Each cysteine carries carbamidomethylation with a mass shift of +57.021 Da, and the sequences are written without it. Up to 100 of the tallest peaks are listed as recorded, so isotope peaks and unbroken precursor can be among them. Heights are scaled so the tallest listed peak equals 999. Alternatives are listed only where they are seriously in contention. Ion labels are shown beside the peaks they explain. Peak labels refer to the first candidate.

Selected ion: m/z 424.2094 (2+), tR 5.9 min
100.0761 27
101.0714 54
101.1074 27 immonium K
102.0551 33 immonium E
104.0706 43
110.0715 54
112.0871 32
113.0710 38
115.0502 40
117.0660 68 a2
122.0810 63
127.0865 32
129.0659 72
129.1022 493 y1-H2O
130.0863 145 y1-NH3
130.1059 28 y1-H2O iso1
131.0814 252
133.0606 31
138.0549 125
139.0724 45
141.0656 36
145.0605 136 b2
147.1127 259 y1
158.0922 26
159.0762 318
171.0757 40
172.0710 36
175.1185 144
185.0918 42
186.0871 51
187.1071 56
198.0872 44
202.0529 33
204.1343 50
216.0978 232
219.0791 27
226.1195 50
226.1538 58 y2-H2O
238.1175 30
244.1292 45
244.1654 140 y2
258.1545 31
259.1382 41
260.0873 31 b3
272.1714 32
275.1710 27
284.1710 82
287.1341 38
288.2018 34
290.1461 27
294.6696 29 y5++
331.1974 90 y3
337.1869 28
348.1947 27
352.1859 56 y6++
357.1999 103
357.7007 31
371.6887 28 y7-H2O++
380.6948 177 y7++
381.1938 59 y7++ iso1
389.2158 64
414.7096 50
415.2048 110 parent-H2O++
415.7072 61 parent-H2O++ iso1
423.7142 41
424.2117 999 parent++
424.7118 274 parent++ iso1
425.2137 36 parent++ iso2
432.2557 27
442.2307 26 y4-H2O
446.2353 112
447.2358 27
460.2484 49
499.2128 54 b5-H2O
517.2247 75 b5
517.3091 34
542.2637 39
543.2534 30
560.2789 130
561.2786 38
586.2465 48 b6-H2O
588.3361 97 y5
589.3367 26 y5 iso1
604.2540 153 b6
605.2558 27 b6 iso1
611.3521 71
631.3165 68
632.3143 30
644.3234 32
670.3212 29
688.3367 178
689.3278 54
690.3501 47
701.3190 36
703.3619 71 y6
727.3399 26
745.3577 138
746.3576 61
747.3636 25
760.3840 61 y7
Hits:
* SGDKESPK, firm, 99%
Modified residues: none
Theoretical neutral mass: 846.4083 Da
Error: -4.8 ppm
Intensity explained: 49%
Observed mass: 846.404 Da
Order not fixed by the main ion series: K4-E5

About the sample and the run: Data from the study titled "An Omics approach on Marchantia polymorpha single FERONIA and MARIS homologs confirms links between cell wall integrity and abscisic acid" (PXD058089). The sample is from Marchantia polymorpha. Experimental condition: run type: fraction series; material: thallus with rhizoids; pooled conditions: Tak-1, Tak-2, Mpfer-1, Mpmri-1; extract: strong cation exchange fractionation; fraction: SCX fraction 6. Enzyme used for proteolysis: trypsin. MS instrument: Q Exactive Plus | fragmentation: HCD.